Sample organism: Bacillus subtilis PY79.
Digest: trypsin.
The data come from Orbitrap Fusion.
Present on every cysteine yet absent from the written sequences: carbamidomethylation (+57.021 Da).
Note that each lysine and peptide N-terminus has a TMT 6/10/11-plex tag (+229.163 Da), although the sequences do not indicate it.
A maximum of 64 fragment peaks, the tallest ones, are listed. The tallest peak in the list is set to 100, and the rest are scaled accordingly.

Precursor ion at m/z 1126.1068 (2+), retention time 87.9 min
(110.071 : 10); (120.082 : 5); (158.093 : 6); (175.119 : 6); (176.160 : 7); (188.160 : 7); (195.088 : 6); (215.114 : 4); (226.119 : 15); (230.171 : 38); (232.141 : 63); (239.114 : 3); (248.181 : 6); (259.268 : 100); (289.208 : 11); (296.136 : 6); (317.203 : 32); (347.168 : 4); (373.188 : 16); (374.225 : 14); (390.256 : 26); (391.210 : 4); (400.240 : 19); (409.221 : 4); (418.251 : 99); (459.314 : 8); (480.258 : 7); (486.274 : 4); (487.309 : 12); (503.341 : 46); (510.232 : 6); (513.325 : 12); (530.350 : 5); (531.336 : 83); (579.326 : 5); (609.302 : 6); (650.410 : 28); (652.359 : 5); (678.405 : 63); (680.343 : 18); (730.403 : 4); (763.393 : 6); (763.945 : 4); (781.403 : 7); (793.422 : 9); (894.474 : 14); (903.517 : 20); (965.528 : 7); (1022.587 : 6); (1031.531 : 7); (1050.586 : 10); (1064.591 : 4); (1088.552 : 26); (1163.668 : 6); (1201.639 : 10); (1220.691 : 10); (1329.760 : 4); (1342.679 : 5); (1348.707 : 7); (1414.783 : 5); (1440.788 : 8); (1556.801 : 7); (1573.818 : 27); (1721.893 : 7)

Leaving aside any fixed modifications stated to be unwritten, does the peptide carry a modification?
No, none.

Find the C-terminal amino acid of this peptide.
Arginine [R].

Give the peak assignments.
mz,ion
175.119,y1
232.141,y2
347.168,y3
510.232,y4
609.302,y5
680.343,y6
793.422,y7
894.474,y8
1031.531,y9
1088.552,y10
1201.639,y11
1348.707,y12
1573.818,y14
317.203,b1
418.251,b2
531.336,b3
678.405,b4
903.517,b6
1050.586,b7
1163.668,b8
1220.691,b9
158.093,y1-NH3
215.114,y2-NH3
1556.801,y14-NH3
400.240,b2-H2O
513.325,b3-H2O
1440.788,b11-H2O
289.208,a1
390.256,a2
503.341,a3
650.410,a4
1022.587,a7
195.088,int(GH)
226.119,int(PQ)
239.114,int(HT)
296.136,int(GHT)
373.188,int(FPQ)
409.221,int(IGHT)
486.274,int(IFPQ)
110.071,imm. H
120.082,imm. F
230.171,tag ion

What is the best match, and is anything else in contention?
STIFPQFIGHTIAVYDGR
Confidence: secure
Lower-ranked matches: nothing close

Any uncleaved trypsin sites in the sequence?
Zero.

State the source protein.
Small ribosomal subunit protein uS19 (rpsS, P21476), residues 38 to 55.

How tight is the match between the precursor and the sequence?
The calculated m/z comes out at 1126.1073, for an error of -0.4 ppm.